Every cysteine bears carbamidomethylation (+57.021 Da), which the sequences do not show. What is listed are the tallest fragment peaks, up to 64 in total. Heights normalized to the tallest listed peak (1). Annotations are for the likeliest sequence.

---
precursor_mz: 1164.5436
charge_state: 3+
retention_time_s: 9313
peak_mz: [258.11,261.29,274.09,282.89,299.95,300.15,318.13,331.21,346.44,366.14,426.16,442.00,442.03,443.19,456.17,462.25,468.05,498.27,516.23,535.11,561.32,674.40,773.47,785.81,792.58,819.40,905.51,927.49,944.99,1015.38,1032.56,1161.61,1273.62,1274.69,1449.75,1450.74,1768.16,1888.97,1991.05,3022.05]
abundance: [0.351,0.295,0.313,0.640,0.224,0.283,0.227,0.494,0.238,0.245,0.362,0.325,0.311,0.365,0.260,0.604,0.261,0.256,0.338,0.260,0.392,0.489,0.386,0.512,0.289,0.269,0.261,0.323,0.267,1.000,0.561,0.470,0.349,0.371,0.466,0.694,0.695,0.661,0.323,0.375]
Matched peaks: 331.21 y3 +GVR; 462.25 y4 +M; 561.32 y5 +V; 674.40 y6 +L; 773.47 y7 +V; 1032.56 y9 +QM; 1161.61 y10 +E; 1274.69 y11 +L; 1888.97 y17; 944.99 y17^2; 426.16 b5; 1015.38 b10; 300.15 int. AVE; 318.13 int. TTD; 516.23 int. PTTDT
Assignment: (-17.03)-QAGADCTEQAVECVTPTTDTVLEQMVLVMGVR [very likely, 90%]
PTMs: cyclisation to pyroglutamate on the N-terminus
Calculated mass: 3490.6088 Da
Mass error: +0.0 ppm
Cleavages seen: 11 of 31
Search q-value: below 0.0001
Protein: Clustered mitochondria protein homolog (si:ch211-166a6.5, A0A671VX12)
Location: 1175-1206
Taxon: Sparus aurata
Measured neutral mass: 3490.609 Da
Order not shown by the fragments: Q1-D5, C6-A10, V11-T15, P16-V21, Q24-M25, G30-R32

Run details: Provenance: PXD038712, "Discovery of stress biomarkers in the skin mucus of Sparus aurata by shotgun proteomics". Material from Sparus aurata was analysed. The digest was prepared with trypsin. The peptides were measured on Q Exactive.